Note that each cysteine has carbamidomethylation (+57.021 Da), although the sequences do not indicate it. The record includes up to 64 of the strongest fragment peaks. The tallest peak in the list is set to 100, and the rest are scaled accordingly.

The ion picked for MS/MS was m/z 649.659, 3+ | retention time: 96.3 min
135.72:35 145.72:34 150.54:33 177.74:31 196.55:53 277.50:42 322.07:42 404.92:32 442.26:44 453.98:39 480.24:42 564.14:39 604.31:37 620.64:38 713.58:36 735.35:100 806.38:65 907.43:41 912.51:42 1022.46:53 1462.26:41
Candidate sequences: {"VLNYAPGPLDTAMQTEAR": "90%"}
Mods: none
Chemical formula: C84H135N23O28S
Calculated mass: 1945.9568 Da
Share of listed intensity explained: 37%
Protein match: Sepiapterin reductase (SPR, A0A671YBV4)
Neutral mass: 1945.955 Da
Residues the ladder does not order: V1-L9, Q14-R18
Peak assignments:
135.72 35 unknown
145.72 34 unknown
150.54 33 unknown
177.74 31 unknown
196.55 53 unknown
277.50 42 unknown
322.07 42 unknown
404.92 32 unknown
442.26 44 unknown
453.98 39 unknown
480.24 42 internal-PGPLD
564.14 39 unknown
604.31 37 y5
620.64 38 unknown
713.58 36 unknown
735.35 100 y6
806.38 65 y7
907.43 41 y8
912.51 42 unknown
1022.46 53 y9
1462.26 41 unknown

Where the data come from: Taxon: Sparus aurata. Proteolysis: trypsin. Measured on Q Exactive.